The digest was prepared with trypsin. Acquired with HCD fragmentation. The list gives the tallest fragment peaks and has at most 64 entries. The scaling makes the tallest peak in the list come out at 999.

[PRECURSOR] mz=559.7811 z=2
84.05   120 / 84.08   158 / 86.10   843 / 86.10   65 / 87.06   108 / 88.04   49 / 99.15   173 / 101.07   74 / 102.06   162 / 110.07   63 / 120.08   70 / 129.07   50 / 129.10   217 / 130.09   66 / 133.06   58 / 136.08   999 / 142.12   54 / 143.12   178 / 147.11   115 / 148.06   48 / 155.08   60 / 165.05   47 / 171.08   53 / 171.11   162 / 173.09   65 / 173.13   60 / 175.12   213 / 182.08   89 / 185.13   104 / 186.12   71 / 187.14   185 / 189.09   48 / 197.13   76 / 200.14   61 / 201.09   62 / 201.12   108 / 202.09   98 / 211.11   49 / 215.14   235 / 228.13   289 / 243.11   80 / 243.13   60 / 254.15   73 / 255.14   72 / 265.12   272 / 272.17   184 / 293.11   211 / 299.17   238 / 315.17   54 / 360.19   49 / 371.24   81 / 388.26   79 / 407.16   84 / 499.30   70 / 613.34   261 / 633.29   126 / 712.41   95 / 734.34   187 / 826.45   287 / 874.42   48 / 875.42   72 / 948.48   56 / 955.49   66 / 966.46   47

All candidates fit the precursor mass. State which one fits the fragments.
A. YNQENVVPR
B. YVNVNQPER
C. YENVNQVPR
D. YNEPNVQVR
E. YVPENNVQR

Result: C, YENVNQVPR.

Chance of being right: 99%
Annotated peaks:
84.05 Imm-E-H2O
87.06 Imm-N
101.07 Imm-Q
102.06 Imm-E
136.08 Imm-Y
175.12 y(1)+
255.14 y(2)-NH3+
265.12 a(2)+
272.17 y(2)+
293.11 b(2)+
371.24 y(3)+
407.16 b(3)+
499.30 y(4)+
613.34 y(5)+
712.41 y(6)+
826.45 y(7)+
955.49 y(8)+